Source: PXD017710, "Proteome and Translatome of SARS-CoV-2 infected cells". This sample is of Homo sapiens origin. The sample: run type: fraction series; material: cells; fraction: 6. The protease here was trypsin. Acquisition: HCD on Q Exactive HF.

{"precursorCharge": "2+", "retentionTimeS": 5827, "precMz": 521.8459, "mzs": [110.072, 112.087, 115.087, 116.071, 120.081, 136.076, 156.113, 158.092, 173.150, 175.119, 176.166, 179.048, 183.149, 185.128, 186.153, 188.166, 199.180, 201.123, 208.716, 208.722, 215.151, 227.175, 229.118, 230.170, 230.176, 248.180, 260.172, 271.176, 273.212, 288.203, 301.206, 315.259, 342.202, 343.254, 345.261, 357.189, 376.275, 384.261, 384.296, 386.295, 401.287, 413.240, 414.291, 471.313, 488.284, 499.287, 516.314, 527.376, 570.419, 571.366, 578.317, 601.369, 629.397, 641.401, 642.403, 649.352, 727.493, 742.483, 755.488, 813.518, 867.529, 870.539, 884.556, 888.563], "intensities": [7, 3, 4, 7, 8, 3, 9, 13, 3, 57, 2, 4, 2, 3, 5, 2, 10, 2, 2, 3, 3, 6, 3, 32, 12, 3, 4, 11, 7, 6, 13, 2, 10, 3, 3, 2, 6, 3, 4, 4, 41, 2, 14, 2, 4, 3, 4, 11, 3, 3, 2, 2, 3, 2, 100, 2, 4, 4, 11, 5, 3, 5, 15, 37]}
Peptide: (+229.16)-ALLDIIR (prob. 85%); or (+229.16)-ALLDLIR (prob. 10%)
Mass alone cannot separate the I and L versions.
Mods: a TMT 6/10/11-plex tag on the N-terminus
Chemical formula: C45[13C]4H88N11[15N]O12
Theoretical neutral mass: 1041.6749 Da
Mass error: +2.2 ppm
Intensity explained: 66%
Bond coverage: 6 of 6
Measured neutral mass: 1041.677 Da
Fragment ions for the leading candidate: {"imm. R-NH3": 112.087, "y1-NH3+": 158.092, "y1+": 175.119, "internal LL-CO": 199.180, "internal LD-CO": 201.123, "internal LL": 227.175, "internal LD": 229.118, "cleaved tag": 230.170, "y2-NH3+": 271.176, "a1+": 273.212, "y2+": 288.203, "b1+": 301.206, "internal LLD": 342.202, "y3-NH3+": 384.261, "a2+": 386.295, "y3+": 401.287, "b2+": 414.291, "y4-NH3+": 499.287, "y4+": 516.314, "b3+": 527.376, "y5+": 629.397, "b4+": 642.403, "a5+": 727.493, "y6+": 742.483, "b5+": 755.488}